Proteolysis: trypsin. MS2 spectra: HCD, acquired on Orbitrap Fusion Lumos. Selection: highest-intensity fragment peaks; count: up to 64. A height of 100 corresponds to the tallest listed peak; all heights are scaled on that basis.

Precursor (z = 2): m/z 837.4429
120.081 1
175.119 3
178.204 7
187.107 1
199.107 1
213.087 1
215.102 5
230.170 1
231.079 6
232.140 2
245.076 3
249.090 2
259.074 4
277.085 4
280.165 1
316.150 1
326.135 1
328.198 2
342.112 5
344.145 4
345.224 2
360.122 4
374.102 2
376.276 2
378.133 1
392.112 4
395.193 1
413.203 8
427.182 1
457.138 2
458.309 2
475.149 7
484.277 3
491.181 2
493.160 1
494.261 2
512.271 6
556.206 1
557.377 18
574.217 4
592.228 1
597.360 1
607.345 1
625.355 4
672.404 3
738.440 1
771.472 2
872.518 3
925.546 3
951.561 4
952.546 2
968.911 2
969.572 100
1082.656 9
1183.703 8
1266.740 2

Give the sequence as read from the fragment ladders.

Precursor neutral mass is 1672.871 Da (m/z 837.4429, charge state 2+).

y series, C-terminal end first, starting from the mass of water plus a proton (19.018):
y1 175.119: +156.101 = R
y2 232.140: +57.021 = G
y3 345.224: +113.084 = L/I
y4 458.309: +113.085 = L/I
y5 557.377: +99.068 = V
y6 672.404: +115.027 = D
y7 771.472: +99.068 = V
y8 872.518: +101.046 = T
y9 969.572: +97.054 = P
y10 1082.656: +113.084 = L/I
y11 1183.703: +101.047 = T
From the last y ion up to MH+: 490.18 = a gap, left open

In the b series, reading runs from the N-terminus and begins at a proton (1.007):
b2 215.102: +214.095 = a gap that may be D + V (this step gives no order)
b3 344.145: +129.043 = E
b4 491.181: +147.036 = M(+15.99)
b5 592.228: +101.047 = T

Partial sequence: [gap 214.095]EM[Oxidation]TLPTVDVLLGR. Mass does not tell L from I, so L stands for either.

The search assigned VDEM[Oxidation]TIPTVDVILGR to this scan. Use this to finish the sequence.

VD accounts for the 214.095 gap (calc. 214.095).
Total: 1672.871 Da calculated, 1672.871 Da from the precursor.

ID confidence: very high
Annotated peaks: 175.119 is y1+ | 187.107 is a2+ | 199.107 is internal PT | 215.102 is b2+ | 231.079 is internal M[Oxidation]T-H2O | 232.140 is y2+ | 245.076 is internal DE | 249.090 is internal M[Oxidation]T | 259.074 is internal EM[Oxidation]-H2O | 277.085 is internal EM[Oxidation] | 316.150 is a3+ | 326.135 is b3-H2O+ | 328.198 is y3-NH3+ | 344.145 is b3+ | 345.224 is y3+ | 360.122 is internal EM[Oxidation]T-H2O | 374.102 is internal DEM[Oxidation]-H2O | 378.133 is internal EM[Oxidation]T | 392.112 is internal DEM[Oxidation] | 413.203 is internal PTVD | 427.182 is b4-CH4SO+ | 458.309 is y4+ | 491.181 is b4+ | 493.160 is internal DEM[Oxidation]T | 512.271 is internal PTVDV | 557.377 is y5+ | 574.217 is b5-H2O+ | 592.228 is b5+ | 625.355 is internal PTVDVI | 672.404 is y6+ | 771.472 is y7+ | 872.518 is y8+ | 951.561 is y9-H2O+ | 952.546 is y9-NH3+ | 969.572 is y9+ | 1082.656 is y10+ | 1183.703 is y11+ | 1266.740 is y12-CH4SO+